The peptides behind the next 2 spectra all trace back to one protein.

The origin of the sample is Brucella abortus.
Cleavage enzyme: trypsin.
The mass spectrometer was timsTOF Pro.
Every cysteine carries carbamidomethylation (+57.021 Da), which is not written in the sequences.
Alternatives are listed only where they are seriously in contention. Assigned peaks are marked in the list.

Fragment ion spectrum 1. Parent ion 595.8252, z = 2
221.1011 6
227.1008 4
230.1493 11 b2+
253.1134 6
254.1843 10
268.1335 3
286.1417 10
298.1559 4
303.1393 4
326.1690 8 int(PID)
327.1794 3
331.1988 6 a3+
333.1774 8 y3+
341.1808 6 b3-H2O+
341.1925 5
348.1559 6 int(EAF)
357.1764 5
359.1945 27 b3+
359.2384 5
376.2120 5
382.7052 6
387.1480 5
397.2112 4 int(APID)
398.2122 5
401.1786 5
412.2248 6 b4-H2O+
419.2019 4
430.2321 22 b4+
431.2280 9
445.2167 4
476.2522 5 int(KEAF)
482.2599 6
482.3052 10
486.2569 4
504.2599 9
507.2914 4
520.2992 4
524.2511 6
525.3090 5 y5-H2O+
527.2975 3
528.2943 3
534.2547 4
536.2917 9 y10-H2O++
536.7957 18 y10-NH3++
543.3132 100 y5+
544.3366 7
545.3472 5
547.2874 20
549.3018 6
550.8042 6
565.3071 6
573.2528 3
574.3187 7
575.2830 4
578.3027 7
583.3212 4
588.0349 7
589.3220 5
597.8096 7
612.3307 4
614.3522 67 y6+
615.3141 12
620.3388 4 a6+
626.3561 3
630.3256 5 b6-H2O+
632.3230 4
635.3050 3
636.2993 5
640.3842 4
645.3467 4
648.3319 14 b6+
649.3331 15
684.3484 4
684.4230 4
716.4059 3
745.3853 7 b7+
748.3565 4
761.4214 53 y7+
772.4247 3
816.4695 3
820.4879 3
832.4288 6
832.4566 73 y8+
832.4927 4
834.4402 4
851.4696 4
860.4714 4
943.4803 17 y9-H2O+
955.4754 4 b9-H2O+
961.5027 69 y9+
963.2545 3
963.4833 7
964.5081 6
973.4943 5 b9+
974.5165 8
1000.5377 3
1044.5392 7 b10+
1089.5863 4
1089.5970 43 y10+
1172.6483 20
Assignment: TKEAFAPIDAK, 0.99

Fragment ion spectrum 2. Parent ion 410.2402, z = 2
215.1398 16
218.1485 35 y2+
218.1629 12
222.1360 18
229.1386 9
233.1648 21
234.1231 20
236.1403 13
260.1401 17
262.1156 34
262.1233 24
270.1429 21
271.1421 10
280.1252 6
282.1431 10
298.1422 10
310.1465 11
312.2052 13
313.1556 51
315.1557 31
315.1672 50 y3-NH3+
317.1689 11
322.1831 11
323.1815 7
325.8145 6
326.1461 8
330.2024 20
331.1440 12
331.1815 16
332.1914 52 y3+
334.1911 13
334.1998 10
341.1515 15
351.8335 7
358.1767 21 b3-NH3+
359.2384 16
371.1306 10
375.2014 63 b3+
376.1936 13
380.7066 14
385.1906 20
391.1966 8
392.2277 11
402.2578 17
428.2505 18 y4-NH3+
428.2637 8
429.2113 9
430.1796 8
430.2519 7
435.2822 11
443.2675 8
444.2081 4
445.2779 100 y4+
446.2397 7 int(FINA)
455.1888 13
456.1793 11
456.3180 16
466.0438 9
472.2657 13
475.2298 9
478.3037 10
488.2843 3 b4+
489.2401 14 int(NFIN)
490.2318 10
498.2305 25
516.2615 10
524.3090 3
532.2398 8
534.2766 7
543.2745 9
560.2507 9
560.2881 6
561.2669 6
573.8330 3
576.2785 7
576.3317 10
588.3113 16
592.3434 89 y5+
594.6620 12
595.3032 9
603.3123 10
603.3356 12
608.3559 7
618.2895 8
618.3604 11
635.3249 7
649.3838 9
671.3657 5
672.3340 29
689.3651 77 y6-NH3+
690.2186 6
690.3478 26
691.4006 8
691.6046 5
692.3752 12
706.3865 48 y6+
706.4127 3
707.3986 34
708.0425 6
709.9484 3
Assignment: LNFINAK, 0.99

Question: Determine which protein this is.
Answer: Cysteine--tRNA ligase (cysS, Q57E65).

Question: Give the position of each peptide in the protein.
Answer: TKEAFAPIDAK (17-27), LNFINAK (462-468).

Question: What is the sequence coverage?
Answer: 4% of the protein: 18 of 506 residues.